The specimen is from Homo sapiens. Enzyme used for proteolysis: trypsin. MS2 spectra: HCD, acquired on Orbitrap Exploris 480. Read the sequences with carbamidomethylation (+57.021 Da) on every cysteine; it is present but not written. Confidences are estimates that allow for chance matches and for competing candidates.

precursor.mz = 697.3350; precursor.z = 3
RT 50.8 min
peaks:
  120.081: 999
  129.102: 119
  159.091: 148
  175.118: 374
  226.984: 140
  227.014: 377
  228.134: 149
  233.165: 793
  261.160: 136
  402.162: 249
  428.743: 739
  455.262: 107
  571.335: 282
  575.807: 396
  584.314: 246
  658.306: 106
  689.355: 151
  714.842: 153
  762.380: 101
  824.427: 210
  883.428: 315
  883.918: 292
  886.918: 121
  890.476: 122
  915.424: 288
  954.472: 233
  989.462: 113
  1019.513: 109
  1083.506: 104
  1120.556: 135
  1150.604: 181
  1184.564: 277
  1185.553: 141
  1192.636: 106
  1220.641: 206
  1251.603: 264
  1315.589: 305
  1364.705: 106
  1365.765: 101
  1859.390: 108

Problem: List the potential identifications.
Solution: LFGSQEIMTEKDM[Oxidation]ELFR
Certainty: secure

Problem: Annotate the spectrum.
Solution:
120.081: F immonium
233.165: a2+
175.118: y1+
883.428: y15-CH4SO++
1315.589: y10+
915.424: y15++
1184.564: y9+
1251.603: y10-CH4SO+
402.162: int(GSQE)
954.472: y7+
714.842: y11++
261.160: b2+
1120.556: y9-CH4SO+
890.476: y7-CH4SO+
886.918: y14++
989.462: b9-H2O+
1019.513: y8-CH4SO+
658.306: y10++
1083.506: y8+
762.380: y6-CH4SO+

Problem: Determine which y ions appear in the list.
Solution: y1, y7, y8, y9, y10, y11, y14 and y15.